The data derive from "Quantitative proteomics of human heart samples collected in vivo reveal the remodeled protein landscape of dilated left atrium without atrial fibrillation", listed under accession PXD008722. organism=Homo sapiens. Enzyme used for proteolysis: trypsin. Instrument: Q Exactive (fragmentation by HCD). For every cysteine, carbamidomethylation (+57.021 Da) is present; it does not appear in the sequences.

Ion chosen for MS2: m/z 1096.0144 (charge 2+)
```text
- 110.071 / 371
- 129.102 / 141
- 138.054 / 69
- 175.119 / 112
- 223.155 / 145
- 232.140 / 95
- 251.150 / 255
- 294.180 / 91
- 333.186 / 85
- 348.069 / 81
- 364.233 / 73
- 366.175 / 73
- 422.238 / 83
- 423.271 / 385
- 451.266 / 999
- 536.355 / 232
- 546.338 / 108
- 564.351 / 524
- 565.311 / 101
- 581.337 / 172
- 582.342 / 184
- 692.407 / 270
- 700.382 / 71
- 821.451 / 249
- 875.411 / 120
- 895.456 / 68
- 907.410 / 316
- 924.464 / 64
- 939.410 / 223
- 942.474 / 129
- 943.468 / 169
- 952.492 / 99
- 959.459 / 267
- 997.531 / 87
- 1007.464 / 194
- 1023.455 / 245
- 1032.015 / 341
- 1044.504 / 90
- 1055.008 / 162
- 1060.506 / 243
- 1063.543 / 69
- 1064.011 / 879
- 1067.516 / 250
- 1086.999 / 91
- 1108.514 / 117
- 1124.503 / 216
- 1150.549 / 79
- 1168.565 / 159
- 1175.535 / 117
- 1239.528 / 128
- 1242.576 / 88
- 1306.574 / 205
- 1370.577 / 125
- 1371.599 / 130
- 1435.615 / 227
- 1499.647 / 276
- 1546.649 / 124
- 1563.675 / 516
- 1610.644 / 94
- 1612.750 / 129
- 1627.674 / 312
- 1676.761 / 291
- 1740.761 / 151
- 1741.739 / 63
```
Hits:
1. ISIHIQEMDTPGEM[Oxidation]LM[Oxidation]TGR (confidence 99%)
Elemental formula: C90H151N25O32S3; Theoretical neutral mass: 2190.0119 Da; Mass error: +1.1 ppm; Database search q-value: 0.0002; From protein: Myosin light chain kinase 3 (MYLK3, Q32MK0); Protein positions: 335-353; Taxon: Homo sapiens; Measured neutral mass: 2190.014 Da
Marked peaks:
* 110.071 = imm. H
* 175.119 = y_1
* 223.155 = internal IH-CO
* 232.140 = y_2
* 251.150 = internal IH
* 333.186 = y_3
* 364.233 = internal IHI
* 423.271 = a_4
* 451.266 = b_4
* 536.355 = a_5
* 546.338 = b_5-H2O
* 564.351 = b_5
* 692.407 = b_6
* 821.451 = b_7
* 907.410 = y_16-CH4SO^2
* 939.410 = y_16^2
* 952.492 = b_8
* 959.459 = y_9-CH4SO
* 1023.455 = y_9
* 1060.506 = y_10-CH4SO
* 1064.011 = p-CH4SO^2
* 1067.516 = b_9
* 1086.999 = p-H2O^2
* 1124.503 = y_10
* 1150.549 = b_10-H2O
* 1168.565 = b_10
* 1175.535 = y_11-CH4SO
* 1239.528 = y_11
* 1306.574 = y_12-CH4SO
* 1370.577 = y_12
* 1435.615 = y_13-CH4SO
* 1563.675 = y_14-CH4SO
* 1610.644 = y_14-NH3
* 1627.674 = y_14
* 1676.761 = y_15-CH4SO
* 1740.761 = y_15